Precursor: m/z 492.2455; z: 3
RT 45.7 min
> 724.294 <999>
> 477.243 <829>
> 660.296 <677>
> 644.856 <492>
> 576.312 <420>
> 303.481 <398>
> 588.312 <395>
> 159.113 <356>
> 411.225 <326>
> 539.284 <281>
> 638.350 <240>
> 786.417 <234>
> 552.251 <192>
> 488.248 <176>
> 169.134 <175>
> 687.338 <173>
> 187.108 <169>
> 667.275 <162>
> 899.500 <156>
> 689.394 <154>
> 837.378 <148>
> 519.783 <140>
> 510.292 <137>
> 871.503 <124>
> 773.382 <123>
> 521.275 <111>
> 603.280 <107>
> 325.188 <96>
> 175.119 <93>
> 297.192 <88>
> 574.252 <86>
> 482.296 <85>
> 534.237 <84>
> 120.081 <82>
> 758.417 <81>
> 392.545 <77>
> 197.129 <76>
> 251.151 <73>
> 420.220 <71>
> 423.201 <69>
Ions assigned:
ion	m/z
y1 +R	175.119
y3 +M[Oxidation]T	423.201
y4 +E	552.251
y5 +D	667.275
y6 +G	724.294
y7 +L	837.378
b4	325.188
b6 +VD	539.284
b7 +V	638.350
y4-64	488.248
y4-18	534.237
y6-64	660.296
y7-64	773.382
b6-18	521.275
a4	297.192
int PVVD	411.225
int PVVDV	510.292
First choice: AGPVVDVLGDEM[Oxidation]TR - 99%
Chemical formula: C61H103N17O23S
Monoisotopic mass: 1473.7133 Da
Intensity explained: 45%
Bond coverage: 8 of 13
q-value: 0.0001

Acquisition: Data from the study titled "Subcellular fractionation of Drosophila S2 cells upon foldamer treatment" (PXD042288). This sample is of Drosophila melanogaster origin. The sample: material: cultured cells; medium: Schneider's Drosophila medium; time: 48 h. Digestion enzyme: trypsin. The peptide ions were fragmented by HCD; the mass spectrometer was Q Exactive HF.